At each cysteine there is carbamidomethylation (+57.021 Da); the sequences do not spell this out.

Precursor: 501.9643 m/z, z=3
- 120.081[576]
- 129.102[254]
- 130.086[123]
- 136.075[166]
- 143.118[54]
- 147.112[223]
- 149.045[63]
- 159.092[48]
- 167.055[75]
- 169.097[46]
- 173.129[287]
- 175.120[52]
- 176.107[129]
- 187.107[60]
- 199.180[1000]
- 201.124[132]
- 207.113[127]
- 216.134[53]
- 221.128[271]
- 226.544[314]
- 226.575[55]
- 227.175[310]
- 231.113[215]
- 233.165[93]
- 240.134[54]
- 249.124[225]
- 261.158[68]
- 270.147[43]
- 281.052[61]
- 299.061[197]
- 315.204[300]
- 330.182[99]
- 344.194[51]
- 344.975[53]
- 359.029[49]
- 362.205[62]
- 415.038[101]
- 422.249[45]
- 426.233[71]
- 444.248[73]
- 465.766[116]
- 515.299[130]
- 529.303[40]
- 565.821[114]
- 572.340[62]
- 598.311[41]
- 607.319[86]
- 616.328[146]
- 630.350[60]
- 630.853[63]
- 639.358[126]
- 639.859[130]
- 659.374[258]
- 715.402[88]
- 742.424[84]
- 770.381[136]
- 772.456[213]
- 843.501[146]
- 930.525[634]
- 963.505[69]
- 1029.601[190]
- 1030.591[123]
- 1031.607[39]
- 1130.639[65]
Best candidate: LLFTVSALSKEPAK 99%
PTMs: none
Elemental formula: C70H118N16O20
Mass error: +0.2 ppm
Bond coverage: 11 of 13
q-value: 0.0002
Protein match: Radical SAM protein (CBS1_00705, A0ABX5QPT7)
Position in protein: 33-46
Order not shown by the fragments: P12-A13
Peak identities: 147.11 -> y1, 315.20 -> y3, 444.25 -> y4, 572.34 -> y5, 659.37 -> y6, 772.46 -> y7, 843.50 -> y8, 422.25 -> y8^2, 930.53 -> y9, 465.77 -> y9^2, 1029.60 -> y10, 515.30 -> y10^2, 1130.64 -> y11, 565.82 -> y11^2, 639.36 -> y12^2, 227.18 -> b2, 129.10 -> y1-18, 130.09 -> y1-17, 201.12 -> y2-17, 426.23 -> y4-18, 630.35 -> y12-18^2, 199.18 -> a2, 169.10 -> int(PA), 187.11 -> int(VS), 216.13 -> int(SK), 221.13 -> int(FT-28), 231.11 -> int(FT-18), 233.17 -> int(LF-28), 249.12 -> int(FT), 261.16 -> int(LF), 344.19 -> int(LFT-18), 362.21 -> int(LFT), 120.08 -> F immonium, 630.85 -> y12-18^2 13C, 639.86 -> y12^2 13C

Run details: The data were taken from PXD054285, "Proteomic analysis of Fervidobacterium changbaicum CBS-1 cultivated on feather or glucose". The biological source of the sample is Fervidobacterium changbaicum. Experimental condition: strain: CBS-1; genome: CP026721. Protease: trypsin. Instrument = Orbitrap Exploris 480.